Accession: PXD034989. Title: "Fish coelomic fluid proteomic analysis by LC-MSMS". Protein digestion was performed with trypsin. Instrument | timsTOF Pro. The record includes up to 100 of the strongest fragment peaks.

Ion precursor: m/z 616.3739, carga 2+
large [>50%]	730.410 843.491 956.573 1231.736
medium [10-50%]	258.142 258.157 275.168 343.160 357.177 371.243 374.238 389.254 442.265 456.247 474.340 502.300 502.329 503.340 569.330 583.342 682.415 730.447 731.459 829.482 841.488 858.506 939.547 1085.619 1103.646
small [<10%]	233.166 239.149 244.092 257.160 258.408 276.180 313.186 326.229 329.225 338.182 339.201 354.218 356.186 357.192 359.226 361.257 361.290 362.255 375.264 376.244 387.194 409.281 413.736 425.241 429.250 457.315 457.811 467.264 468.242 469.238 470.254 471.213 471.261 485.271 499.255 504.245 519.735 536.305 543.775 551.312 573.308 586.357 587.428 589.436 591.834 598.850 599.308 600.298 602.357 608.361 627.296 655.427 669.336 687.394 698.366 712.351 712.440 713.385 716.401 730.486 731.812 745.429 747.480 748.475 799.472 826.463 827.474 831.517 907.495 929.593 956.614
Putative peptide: KFLILDQVQK
Confidence: secure, 99%
Formula: C58H98N14O15
Error: -0.3 ppm
Intensity explained: 67%
Order not shown by the fragments: L5-D6
Peak labels:
275.168 y2 +QK
374.238 y3 +V
502.300 y4 +Q
730.410 y6 +LD
843.491 y7 +I
956.573 y8 +L
1103.646 y9 +F
389.254 b3 +KFL
502.329 b4 +I
730.447 b6 +LD
858.506 b7 +Q
1085.619 b9 +VQ
257.160 y2-H2O
258.142 y2-NH3
485.271 y4-NH3
599.308 y5-H2O
600.298 y5-NH3
713.385 y6-NH3
357.192 y6-NH3^2
826.463 y7-NH3
413.736 y7-NH3^2
939.547 y8-NH3
258.157 b2-H2O
371.243 b3-H2O
712.440 b6-H2O
841.488 b7-NH3
361.257 a3
474.340 a4
1231.736 parent
244.092 internal DQ
343.160 internal DQV
357.177 internal LDQ
456.247 internal LDQV